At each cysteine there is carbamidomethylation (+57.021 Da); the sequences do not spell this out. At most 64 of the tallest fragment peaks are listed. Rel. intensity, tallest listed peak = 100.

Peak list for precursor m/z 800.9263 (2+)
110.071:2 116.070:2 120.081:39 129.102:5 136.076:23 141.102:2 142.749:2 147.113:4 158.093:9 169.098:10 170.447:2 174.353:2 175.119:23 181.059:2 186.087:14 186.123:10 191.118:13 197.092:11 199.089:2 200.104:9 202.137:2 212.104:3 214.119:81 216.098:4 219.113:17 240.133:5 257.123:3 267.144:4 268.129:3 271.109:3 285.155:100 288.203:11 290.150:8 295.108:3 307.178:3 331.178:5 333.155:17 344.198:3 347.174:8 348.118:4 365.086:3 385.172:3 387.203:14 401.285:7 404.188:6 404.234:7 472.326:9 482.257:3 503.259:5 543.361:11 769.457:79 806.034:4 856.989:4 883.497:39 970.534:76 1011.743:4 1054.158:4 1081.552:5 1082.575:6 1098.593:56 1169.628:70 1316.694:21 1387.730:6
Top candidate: VNAFAQSNPEAAIIR
Probability: 0.99
Formula: C70H113N21O22
Precursor mass error: +0.7 ppm
Intensity explained: 83%
Bonds covered: 12 of 14
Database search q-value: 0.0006
Observed mass: 1599.838 Da
Order not shown by the fragments: V1-N2, P9-E10
Marked peaks: y1 +R at 175.119, y2 +I at 288.203, y3 +I at 401.285, y4 +A at 472.326, y5 +A at 543.361, y7 +PE at 769.457, y8 +N at 883.497, y9 +S at 970.534, y10 +Q at 1098.593, y11 +A at 1169.628, y12 +F at 1316.694, y13 +A at 1387.730, b2 +VN at 214.119, b3 +A at 285.155, b5 +FA at 503.259, y1-NH3 at 158.093, b2-NH3 at 197.092, b3-H2O at 267.144, b3-NH3 at 268.129, a2 at 186.123, int(NA) at 186.087, int(AF-CO) at 191.118, int(AQ) at 200.104, int(NP) at 212.104, int(QS) at 216.098, int(AF) at 219.113, int(AFA) at 290.150, int(NAF) at 333.155, int(FAQ) at 347.174, imm. F at 120.081

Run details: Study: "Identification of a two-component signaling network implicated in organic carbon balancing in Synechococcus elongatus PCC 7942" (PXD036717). The sample is from Synechococcus elongatus PCC 7942 = FACHB-805. Conditions of this sample: strain: PCC 7942; material: cells; genotype: sucrose export strain (CscB-SPS); extract: streptavidin-enriched biotinylated proteins; comparison: RpaA-APEX2 bait versus parent strain without fusion. The protein sample was treated with trypsin for digestion. Mass spectrometer used: Q Exactive. Fragments with a clear isotope pattern were recalculated as singly charged ions.